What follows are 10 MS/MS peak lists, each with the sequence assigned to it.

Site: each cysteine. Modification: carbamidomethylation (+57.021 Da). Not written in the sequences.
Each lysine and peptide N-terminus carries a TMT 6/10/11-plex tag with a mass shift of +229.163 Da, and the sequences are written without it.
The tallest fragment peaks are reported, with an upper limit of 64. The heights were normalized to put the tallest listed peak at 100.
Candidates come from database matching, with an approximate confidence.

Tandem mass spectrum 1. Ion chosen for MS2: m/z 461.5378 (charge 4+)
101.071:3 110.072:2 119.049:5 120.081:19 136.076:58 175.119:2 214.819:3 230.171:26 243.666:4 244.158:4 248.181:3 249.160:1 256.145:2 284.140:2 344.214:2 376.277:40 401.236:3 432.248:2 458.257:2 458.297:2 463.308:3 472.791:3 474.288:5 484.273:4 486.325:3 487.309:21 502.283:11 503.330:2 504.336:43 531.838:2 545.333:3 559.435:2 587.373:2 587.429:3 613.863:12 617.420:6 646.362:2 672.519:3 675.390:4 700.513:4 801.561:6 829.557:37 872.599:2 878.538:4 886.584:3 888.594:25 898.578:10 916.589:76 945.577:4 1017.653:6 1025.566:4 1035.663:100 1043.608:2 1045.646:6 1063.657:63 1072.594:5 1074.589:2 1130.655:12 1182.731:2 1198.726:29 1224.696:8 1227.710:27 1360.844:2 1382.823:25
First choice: KLESFYIQK [99%]
Elemental formula: C79[13C]12H146N15[15N]3O21 | Explained intensity: 73% | Cleavages seen: 8 of 8 | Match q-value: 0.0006 | From protein: Beta-hexosaminidase subunit beta (HEXB, P07686) | Species: Homo sapiens
Annotated peaks:
101.071 → immonium Q
120.081 → immonium F
136.076 → immonium Y
230.171 → cleaved tag
244.158 → y2-NH3++
376.277 → y1
486.325 → y2-H2O
487.309 → y2-NH3
504.336 → y2
559.435 → a1
587.429 → b1
613.863 → b6++
617.420 → y3
672.519 → a2
700.513 → b2
801.561 → a3
829.557 → b3
888.594 → a4
898.578 → b4-H2O
916.589 → b4
1035.663 → a5
1045.646 → b5-H2O
1063.657 → b5

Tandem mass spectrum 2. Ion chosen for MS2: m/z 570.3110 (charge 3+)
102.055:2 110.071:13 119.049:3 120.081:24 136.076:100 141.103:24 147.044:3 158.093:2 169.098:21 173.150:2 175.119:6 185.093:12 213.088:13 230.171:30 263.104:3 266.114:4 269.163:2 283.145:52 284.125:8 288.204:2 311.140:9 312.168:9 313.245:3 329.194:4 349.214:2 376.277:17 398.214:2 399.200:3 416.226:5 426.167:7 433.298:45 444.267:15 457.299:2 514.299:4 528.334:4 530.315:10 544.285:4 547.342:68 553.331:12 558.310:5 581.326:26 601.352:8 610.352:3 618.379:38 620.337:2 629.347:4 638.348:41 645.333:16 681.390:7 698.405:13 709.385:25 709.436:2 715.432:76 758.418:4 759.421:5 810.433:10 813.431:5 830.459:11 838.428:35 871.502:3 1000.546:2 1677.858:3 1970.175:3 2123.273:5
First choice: VDHGAEIITQSPGR [99%]
Elemental formula: C70[13C]4H122N21[15N]O24 | Explained intensity: 31% | Cleavages seen: 11 of 13 | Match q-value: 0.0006 | From protein: Microtubule-associated protein 2 (MAP2, P11137) | Species: Homo sapiens
Annotated peaks:
102.055 → immonium E
110.071 → immonium H
158.093 → y1-NH3
175.119 → y1
230.171 → cleaved tag
312.168 → y3-NH3
329.194 → y3
398.214 → y4-H2O
399.200 → y4-NH3
416.226 → y4
444.267 → b2
544.285 → y5
553.331 → a3
581.326 → b3
610.352 → a4
620.337 → b4-H2O
638.348 → b4
645.333 → y6
681.390 → a5
709.385 → b5
758.418 → y7
810.433 → a6
838.428 → b6
871.502 → y8
1000.546 → y9

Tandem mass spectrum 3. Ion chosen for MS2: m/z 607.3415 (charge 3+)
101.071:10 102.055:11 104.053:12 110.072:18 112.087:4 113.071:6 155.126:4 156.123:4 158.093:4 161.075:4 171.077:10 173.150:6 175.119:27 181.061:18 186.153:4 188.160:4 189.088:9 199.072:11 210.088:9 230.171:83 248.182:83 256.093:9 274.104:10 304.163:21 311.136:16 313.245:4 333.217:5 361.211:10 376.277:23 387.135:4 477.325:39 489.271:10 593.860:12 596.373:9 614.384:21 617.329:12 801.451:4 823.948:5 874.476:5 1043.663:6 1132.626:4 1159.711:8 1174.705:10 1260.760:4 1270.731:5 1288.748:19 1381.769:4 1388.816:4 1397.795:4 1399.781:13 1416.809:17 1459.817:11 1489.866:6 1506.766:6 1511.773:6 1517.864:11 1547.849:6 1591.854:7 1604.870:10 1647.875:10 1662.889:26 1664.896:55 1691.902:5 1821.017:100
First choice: MQQLAKTQEER [90%]
Elemental formula: C71[13C]8H136N20[15N]2O24S | Explained intensity: 24% | Cleavages seen: 6 of 10 | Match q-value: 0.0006 | From protein: Heat shock protein 75 kDa, mitochondrial (TRAP1, Q12931) | Species: Homo sapiens
Annotated peaks:
101.071 → immonium Q
102.055 → immonium E
104.053 → immonium M
112.087 → immonium R-NH3
158.093 → y1-NH3
175.119 → y1
230.171 → cleaved tag
304.163 → y2
333.217 → a1
361.211 → b1
489.271 → b2
617.329 → b3
801.451 → b5
1459.817 → y10

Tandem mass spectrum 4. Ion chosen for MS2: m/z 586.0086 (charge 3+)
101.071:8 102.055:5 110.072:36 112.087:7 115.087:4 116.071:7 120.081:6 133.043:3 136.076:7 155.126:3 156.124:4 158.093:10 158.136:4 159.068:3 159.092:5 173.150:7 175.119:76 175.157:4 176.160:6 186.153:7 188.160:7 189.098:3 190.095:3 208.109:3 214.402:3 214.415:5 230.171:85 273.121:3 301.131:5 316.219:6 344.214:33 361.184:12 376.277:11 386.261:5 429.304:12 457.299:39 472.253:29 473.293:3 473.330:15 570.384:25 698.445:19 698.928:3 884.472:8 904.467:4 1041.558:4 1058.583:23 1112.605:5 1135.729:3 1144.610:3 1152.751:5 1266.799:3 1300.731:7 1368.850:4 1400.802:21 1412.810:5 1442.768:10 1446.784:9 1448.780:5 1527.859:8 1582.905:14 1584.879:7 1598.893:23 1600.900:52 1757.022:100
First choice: NILQPKNEADR [99%]
Elemental formula: C70[13C]8H132N20[15N]2O23 | Explained intensity: 45% | Cleavages seen: 8 of 10 | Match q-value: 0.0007 | From protein: Phosphatase and actin regulator 4 (PHACTR4, Q8IZ21) | Species: Homo sapiens
Annotated peaks:
101.071 → immonium Q
102.055 → immonium E
112.087 → immonium R-NH3
158.093 → y1-NH3
175.119 → y1
230.171 → cleaved tag
273.121 → y2-NH3
316.219 → a1
344.214 → b1
361.184 → y3
429.304 → a2
457.299 → b2
570.384 → b3
698.445 → b4
884.472 → internal-PKNEAD
1041.558 → y7-NH3
1058.583 → y7
1135.729 → b6-NH3
1152.751 → b6
1266.799 → b7
1412.810 → y10

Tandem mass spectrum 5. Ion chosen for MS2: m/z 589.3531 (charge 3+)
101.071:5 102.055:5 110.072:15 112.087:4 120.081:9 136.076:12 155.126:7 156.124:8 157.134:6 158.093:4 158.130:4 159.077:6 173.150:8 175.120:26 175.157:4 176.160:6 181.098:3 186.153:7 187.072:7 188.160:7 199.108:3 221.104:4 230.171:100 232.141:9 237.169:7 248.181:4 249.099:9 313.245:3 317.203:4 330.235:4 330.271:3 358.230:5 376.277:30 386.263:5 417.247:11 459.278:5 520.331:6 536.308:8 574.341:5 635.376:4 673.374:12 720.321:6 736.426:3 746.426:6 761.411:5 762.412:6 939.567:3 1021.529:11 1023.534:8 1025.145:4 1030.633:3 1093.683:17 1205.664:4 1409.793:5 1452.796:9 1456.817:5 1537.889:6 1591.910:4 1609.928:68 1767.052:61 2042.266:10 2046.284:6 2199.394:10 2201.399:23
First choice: GATVDKTVCK [90%]
Elemental formula: C68[13C]12H139N16[15N]3O22S | Explained intensity: 28% | Cleavages seen: 7 of 9 | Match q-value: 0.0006 | From protein: Pre-mRNA-processing-splicing factor 8 (PRPF8, Q6P2Q9) | Species: Homo sapiens
Annotated peaks:
230.171 → cleaved tag
330.235 → a2
358.230 → b2
376.277 → y1
459.278 → b3
536.308 → y2
635.376 → y3
673.374 → b5
736.426 → y4
1030.633 → b6
1093.683 → y5

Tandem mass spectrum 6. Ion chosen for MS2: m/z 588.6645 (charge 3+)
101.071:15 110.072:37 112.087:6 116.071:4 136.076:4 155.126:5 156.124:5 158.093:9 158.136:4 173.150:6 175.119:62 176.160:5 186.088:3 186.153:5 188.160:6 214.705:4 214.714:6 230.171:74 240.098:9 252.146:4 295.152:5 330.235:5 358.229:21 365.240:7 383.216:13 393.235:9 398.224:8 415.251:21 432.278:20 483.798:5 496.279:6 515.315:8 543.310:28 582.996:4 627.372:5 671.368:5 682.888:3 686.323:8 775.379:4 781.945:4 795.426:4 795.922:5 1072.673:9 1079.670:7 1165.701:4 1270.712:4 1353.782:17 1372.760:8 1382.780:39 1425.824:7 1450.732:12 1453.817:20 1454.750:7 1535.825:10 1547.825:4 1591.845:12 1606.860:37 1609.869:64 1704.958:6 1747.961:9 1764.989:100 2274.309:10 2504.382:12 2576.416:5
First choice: YTNKISSEAHR [99%]
Elemental formula: C71[13C]8H128N20[15N]2O23 | Explained intensity: 28% | Cleavages seen: 6 of 10 | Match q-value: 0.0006 | From protein: Xaa-Pro dipeptidase (PEPD, P12955) | Species: Homo sapiens
Annotated peaks:
110.072 → immonium H
112.087 → immonium R-NH3
136.076 → immonium Y
158.093 → y1-NH3
175.119 → y1
230.171 → cleaved tag
295.152 → y2-NH3
365.240 → a1
383.216 → y3
393.235 → b1
582.996 → parent-NH3+++
686.323 → y6
1165.701 → b6
1270.712 → y9

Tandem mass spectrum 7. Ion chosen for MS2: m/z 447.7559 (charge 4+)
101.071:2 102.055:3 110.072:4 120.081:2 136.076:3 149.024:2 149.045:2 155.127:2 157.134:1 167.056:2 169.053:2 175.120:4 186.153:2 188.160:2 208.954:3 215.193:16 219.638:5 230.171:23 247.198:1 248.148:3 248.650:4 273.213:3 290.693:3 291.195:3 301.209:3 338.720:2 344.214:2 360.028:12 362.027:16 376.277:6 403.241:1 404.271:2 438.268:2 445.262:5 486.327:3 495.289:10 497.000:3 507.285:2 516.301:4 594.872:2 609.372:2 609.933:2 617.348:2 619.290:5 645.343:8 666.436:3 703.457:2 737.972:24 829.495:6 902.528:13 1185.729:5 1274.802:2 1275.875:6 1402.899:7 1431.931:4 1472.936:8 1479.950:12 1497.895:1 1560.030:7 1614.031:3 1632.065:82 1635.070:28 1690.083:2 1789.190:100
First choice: NTAELQPESGKR [90%]
Elemental formula: C70[13C]8H132N20[15N]2O25 | Explained intensity: 14% | Cleavages seen: 8 of 11 | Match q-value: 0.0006 | From protein: Protein phosphatase 1G (PPM1G, O15355) | Species: Homo sapiens
Annotated peaks:
101.071 → immonium Q
102.055 → immonium E
175.120 → y1
230.171 → cleaved tag
338.720 → y4++
344.214 → b1
403.241 → y5++
445.262 → b2
507.285 → y7-NH3++
516.301 → b3
617.348 → a4
645.343 → b4
902.528 → y6

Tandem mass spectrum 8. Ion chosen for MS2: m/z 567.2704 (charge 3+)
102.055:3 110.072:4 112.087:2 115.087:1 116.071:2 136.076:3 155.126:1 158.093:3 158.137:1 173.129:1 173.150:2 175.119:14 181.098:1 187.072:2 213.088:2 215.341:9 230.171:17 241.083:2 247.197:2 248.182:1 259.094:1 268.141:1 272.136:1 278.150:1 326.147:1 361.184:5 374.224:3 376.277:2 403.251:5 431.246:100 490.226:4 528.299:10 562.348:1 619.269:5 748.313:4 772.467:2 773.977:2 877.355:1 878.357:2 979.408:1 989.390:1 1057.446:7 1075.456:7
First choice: GSGPPPTEEEEGER [99%]
Elemental formula: C67[13C]4H111N18[15N]O29 | Explained intensity: 81% | Cleavages seen: 10 of 13 | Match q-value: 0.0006 | From protein: Zinc finger CCCH domain-containing protein 4 (ZC3H4, Q9UPT8) | Species: Homo sapiens
Annotated peaks:
102.055 → immonium E
112.087 → immonium R-NH3
158.093 → y1-NH3
175.119 → y1
181.098 → y3++
187.072 → internal-EG
230.171 → cleaved tag
241.083 → internal-EE-H2O
259.094 → internal-EE
361.184 → y3
374.224 → b2
403.251 → a3
431.246 → b3
490.226 → y4
528.299 → b4
619.269 → y5
748.313 → y6
877.355 → y7
1057.446 → y9-H2O
1075.456 → y9

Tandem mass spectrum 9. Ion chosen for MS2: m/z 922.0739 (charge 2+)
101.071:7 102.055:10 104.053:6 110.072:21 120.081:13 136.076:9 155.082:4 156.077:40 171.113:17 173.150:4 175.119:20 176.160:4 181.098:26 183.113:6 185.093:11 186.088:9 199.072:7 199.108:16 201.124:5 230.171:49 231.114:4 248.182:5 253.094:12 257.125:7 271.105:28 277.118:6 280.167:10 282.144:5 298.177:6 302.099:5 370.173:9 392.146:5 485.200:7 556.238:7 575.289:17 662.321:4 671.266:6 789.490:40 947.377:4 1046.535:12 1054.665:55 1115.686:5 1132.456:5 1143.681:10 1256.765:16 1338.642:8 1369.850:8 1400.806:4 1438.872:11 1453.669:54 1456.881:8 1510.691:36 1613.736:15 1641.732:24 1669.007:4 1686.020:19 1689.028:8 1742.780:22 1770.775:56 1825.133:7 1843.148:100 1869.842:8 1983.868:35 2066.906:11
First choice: SKDPSGLLISVIR [99%]
Elemental formula: C77[13C]8H149N19[15N]2O23 | Explained intensity: 32% | Cleavages seen: 6 of 12 | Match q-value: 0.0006 | From protein: Exocyst complex component 4 (EXOC4, Q96A65) | Species: Homo sapiens
Annotated peaks:
175.119 → y1
230.171 → cleaved tag
789.490 → b3
1054.665 → y10
1115.686 → a7
1143.681 → b7
1256.765 → b8
1369.850 → b9
1438.872 → b10-H2O
1456.881 → b10
1843.148 → parent

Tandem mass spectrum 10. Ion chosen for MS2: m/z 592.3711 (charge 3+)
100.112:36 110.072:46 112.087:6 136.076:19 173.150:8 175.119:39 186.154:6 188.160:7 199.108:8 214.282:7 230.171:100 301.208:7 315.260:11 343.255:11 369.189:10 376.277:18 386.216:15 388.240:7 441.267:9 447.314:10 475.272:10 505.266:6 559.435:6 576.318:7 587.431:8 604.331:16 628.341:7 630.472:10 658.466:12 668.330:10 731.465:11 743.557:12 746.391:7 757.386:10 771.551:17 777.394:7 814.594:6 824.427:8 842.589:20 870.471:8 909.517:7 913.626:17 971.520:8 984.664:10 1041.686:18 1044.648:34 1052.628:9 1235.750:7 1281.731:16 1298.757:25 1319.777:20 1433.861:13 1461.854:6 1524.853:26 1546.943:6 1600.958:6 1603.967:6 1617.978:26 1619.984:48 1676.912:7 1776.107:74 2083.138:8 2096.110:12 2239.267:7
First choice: ITAKGDINQK [90%]
Elemental formula: C70[13C]12H142N17[15N]3O22 | Explained intensity: 19% | Cleavages seen: 3 of 9 | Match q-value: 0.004 | From protein: Activating transcription factor 7-interacting protein 1 (ATF7IP, Q6VMQ6) | Species: Homo sapiens
Annotated peaks:
230.171 → cleaved tag
315.260 → a1
343.255 → b1
376.277 → y1
731.465 → y4
1044.648 → b6

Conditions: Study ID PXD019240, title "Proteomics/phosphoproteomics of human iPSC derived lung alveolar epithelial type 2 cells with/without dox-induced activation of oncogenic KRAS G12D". organism=Homo sapiens. Digestion of the proteins employed trypsin. Spectra were acquired on Q Exactive HF-X. Fragment m/z values are singly charged equivalents where a charge could be assigned, and as recorded otherwise.